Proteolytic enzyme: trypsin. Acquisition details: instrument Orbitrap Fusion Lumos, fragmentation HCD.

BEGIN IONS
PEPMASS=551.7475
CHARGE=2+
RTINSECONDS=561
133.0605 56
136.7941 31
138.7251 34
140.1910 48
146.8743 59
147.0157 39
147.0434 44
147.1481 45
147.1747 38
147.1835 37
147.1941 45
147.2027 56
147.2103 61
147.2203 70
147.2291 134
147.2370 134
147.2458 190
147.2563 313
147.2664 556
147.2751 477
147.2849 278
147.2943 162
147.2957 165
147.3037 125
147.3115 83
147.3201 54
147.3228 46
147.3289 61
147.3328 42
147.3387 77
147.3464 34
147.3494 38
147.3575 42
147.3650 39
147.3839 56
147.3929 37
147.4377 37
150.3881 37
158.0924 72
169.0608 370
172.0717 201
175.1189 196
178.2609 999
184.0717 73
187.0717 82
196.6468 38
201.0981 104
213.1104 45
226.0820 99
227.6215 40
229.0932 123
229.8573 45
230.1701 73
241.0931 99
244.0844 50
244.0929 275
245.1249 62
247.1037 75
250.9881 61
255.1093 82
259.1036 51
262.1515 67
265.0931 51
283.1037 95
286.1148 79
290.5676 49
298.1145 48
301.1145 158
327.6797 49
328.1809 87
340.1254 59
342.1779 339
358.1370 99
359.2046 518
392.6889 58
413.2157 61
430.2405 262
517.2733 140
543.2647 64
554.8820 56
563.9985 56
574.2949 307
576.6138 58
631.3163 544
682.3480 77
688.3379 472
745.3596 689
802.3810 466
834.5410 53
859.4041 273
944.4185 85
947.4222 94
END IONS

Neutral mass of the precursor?
1101.480 Da, i.e. (m/z − 1.00728) × 2.

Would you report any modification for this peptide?
Yes, record acetylation on the N-terminus.

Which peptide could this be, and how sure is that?
(+42.01)-SGGGGGGGGSAPSR (confidence 99%)

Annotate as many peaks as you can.
175.12: y(1)
262.15: y(2)
359.20: y(3)
430.24: y(4)
517.27: y(5)
574.29: y(6)
631.32: y(7)
688.34: y(8)
745.36: y(9)
802.38: y(10)
859.40: y(11)
187.07: b(2)
244.09: b(3)
301.11: b(4)
358.14: b(5)
158.09: y(1)-17
245.12: y(2)-17
342.18: y(3)-17
413.22: y(4)-17
392.69: y(10)-18^2+
169.06: b(2)-18
226.08: b(3)-18
283.10: b(4)-18
340.13: b(5)-18
172.07: internal GGG
229.09: internal GGGG
259.10: internal GGGS

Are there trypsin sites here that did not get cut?
Zero.

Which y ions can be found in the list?
y1, y2, y3, y4, y5, y6, y7, y8, y9, y10 and y11.